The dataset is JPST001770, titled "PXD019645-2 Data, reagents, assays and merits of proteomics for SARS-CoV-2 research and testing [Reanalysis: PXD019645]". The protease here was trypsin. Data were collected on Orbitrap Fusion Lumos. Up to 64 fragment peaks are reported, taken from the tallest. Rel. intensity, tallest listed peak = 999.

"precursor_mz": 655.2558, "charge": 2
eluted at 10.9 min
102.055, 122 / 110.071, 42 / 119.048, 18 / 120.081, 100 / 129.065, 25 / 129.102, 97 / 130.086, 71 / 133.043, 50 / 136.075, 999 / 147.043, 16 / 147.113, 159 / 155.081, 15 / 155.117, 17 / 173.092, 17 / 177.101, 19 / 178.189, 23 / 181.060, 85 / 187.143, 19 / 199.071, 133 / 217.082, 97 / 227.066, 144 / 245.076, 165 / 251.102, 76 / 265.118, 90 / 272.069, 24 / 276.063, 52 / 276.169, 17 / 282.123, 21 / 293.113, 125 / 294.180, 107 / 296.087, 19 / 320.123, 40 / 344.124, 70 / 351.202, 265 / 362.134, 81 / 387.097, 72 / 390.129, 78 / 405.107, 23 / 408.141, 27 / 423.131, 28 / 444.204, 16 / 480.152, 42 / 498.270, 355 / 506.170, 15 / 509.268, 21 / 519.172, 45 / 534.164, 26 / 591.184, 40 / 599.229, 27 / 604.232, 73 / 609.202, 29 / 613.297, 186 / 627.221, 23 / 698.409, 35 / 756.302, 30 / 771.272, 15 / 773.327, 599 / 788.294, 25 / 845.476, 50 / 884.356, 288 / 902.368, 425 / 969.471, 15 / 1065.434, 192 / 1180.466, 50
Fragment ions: y1 +K (147.11) | y2 +F (294.18) | y3 +G (351.20) | y4 +F (498.27) | y5 +D (613.30) | y6 +C(cam) (773.33) | y7 +E (902.37) | y8 +Y (1065.43) | y9 +D (1180.47) | b2 +ED (245.08) | b3 +Y (408.14) | y1-H2O (129.10) | y1-NH3 (130.09) | y2-H2O (276.17) | y6-NH3 (756.30) | y7-H2O (884.36) | b2-H2O (227.07) | b3-H2O (390.13) | b4-H2O (519.17) | a1 (102.06) | a2 (217.08) | internal YE-CO (265.12) | internal C(cam)D (276.06) | internal YE (293.11) | internal DFG (320.12) | internal EC(cam)D-H2O (387.10) | internal EC(cam)D (405.11) | internal C(cam)DF (423.13) | internal C(cam)DFG (480.15) | immonium F (120.08) | immonium C(cam) (133.04) | immonium Y (136.08)
Match: EDYEC(cam)DFGFK (very high, 99%)
Monoisotopic mass: 1308.4969 Da | Intensity explained: 82% | Bond coverage: 9 of 9 | Precursor neutral mass: 1308.497 Da